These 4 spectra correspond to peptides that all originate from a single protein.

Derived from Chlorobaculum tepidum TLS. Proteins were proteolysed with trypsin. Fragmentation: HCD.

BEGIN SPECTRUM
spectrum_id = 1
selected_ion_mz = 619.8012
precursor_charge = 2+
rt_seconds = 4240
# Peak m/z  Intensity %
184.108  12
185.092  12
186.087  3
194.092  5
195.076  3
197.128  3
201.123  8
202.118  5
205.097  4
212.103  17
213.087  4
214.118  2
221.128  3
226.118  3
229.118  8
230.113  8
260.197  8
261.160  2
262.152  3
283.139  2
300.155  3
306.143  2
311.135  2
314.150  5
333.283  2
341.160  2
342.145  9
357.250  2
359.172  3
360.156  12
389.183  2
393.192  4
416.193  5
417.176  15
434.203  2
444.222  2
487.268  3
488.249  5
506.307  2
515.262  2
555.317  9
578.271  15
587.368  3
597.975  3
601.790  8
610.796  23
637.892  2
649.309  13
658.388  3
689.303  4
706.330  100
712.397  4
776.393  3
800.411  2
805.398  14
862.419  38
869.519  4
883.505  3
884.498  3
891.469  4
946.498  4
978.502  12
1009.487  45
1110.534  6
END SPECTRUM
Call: QTFGVGAGQMSR - 99%
Assignments: y7 (706.33), y10 (1009.49), y9 (862.42), parent-H2O(2+) (610.80), b2-H2O (212.10), b4-NH3 (417.18), y5 (578.27), y8 (805.40), y6 (649.31), b3-NH3 (360.16), b2 (230.11), y11 (1110.53), b4-H2O (416.19), a2 (202.12), b2-NH3 (213.09), int(FG) (205.10), y3 (393.19), y7-NH3 (689.30), b3-H2O (359.17), int(GQ) (186.09), y2 (262.15), b5-H2O (515.26), b4 (434.20), int(GVG) (214.12), int(TFG) (306.14)

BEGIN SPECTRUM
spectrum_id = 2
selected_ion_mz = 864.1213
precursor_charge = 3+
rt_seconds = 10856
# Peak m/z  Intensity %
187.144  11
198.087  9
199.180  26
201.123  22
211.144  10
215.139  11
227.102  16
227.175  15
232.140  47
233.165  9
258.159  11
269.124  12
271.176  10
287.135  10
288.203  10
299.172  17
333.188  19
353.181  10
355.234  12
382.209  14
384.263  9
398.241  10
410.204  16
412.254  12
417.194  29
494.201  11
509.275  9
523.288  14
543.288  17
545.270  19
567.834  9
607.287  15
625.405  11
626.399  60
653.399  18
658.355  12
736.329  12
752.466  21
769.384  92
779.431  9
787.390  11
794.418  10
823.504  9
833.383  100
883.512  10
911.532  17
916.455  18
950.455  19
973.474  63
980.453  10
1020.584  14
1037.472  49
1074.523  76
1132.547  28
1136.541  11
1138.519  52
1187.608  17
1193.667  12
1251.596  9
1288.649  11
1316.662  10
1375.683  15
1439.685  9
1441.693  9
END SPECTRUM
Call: LLQGAGIVAQSISTITGFPEIM(+15.99)DGR - 99%
Assignments: y7 (833.38), y7-CH4SO (769.38), y10-CH4SO (1074.52), y9-CH4SO (973.47), y10 (1138.52), y9 (1037.47), y2 (232.14), y7(2+) (417.19), a2 (199.18), b8 (752.47), y8-CH4SO (916.46), b7 (653.40), y5-CH4SO (543.29), y11-CH4SO (1187.61), int(LQG) (299.17), b2 (227.18), y13-CH4SO (1375.68), y5 (607.29), b11-H2O (1020.58), b6-NH3 (523.29), b3 (355.23), y6 (736.33), b4 (412.25), int(AQS-H2O) (269.12), a7 (625.41), y4 (494.20), y12-CH4SO (1288.65), y8 (980.45), int(AQS) (287.14), y11 (1251.60), y13 (1439.69), a4 (384.26), b9 (823.50)

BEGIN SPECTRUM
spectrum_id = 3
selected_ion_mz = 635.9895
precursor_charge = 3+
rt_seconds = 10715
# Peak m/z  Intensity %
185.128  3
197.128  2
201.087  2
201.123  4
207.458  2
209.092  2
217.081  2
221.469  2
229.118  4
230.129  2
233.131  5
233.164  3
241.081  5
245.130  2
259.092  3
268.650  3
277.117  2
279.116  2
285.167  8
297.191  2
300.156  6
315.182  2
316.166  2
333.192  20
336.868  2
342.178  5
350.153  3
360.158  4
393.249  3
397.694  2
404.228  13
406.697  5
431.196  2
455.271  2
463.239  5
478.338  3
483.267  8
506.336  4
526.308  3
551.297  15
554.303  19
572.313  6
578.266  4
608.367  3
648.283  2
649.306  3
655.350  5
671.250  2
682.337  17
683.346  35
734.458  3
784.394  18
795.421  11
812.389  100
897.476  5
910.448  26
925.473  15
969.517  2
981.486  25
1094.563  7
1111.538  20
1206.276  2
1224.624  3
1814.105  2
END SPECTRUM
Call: RQPTAEELADLMFAWK - 99%
Assignments: b7 (812.39), b6 (683.35), y7 (910.45), y8 (981.49), b10 (1111.54), y2 (333.19), b5 (554.30), a7 (784.39), y5 (682.34), y4 (551.30), b8 (925.47), y3 (404.23), y6 (795.42), b2 (285.17), b4 (483.27), y9 (1094.56), int(LAD) (300.16), b6(2+) (342.18), int(EE-H2O) (241.08), b4-H2O(2+) (233.13), a6 (655.35), b8(2+) (463.24), b7(2+) (406.70), a8 (897.48), int(DLM) (360.16), int(DL-CO) (201.12), int(DL) (229.12), b5-H2O(2+) (268.65), a5 (526.31), int(MFA) (350.15), b11 (1224.62), int(LA) (185.13), int(EE) (259.09), int(AE) (201.09), b7-H2O(2+) (397.69), int(MF) (279.12), int(LM) (245.13), int(ADLM) (431.20), y2-NH3 (316.17), y2-H2O (315.18), a4 (455.27)

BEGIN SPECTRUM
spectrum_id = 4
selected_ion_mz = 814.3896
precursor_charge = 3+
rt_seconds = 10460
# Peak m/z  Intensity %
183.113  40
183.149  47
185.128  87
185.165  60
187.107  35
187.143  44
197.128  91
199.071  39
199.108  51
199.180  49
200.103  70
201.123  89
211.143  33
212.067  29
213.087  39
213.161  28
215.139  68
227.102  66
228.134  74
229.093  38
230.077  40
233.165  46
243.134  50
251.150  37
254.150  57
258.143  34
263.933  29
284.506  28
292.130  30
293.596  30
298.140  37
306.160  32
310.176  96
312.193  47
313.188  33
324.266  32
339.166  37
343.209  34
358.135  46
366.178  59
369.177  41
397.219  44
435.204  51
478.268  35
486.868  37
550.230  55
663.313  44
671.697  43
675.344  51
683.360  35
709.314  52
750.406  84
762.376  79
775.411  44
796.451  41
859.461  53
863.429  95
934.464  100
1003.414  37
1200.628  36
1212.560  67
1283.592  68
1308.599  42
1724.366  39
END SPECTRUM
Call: NNESVTVVTDVADYATVLDEMR - 99%
Assignments: y8 (934.46), y7 (863.43), y6 (762.38), y11 (1283.59), y10 (1212.56), y4 (550.23), y3 (435.20), b3 (358.14), y5 (663.31), b2 (229.09), y2 (306.16), b2-NH3 (212.07)

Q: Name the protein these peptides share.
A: Bifunctional purine biosynthesis protein PurH (purH, Q8KFK6).

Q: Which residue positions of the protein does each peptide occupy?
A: LLQGAGIVAQSISTITGFPEIMDGR (42-66), NNESVTVVTDVADYATVLDEMR (141-162), RQPTAEELADLMFAWK (401-416), QTFGVGAGQMSR (433-444).

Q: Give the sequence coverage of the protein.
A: The coverage comes to 75 of 523 residues, or 14%.